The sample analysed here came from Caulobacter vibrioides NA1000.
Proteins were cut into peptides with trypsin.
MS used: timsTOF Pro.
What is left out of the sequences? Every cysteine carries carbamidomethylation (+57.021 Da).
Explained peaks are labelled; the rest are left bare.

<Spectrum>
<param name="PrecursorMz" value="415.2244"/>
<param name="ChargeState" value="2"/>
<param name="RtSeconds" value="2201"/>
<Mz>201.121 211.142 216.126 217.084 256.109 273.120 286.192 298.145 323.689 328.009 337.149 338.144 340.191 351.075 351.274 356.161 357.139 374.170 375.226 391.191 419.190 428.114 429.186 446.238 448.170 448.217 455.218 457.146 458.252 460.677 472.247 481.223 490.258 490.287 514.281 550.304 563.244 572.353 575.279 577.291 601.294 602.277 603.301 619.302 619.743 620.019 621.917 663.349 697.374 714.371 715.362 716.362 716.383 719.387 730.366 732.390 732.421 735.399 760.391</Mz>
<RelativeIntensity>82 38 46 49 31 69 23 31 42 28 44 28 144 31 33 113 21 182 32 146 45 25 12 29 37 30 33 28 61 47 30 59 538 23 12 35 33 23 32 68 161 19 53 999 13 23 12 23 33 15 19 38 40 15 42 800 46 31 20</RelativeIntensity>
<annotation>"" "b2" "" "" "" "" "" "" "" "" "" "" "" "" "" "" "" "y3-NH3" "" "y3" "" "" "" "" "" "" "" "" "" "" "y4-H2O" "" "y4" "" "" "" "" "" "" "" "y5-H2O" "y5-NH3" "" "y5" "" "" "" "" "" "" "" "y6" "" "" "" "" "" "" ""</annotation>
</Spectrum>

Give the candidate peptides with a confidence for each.
LPEVESR
Reliability: high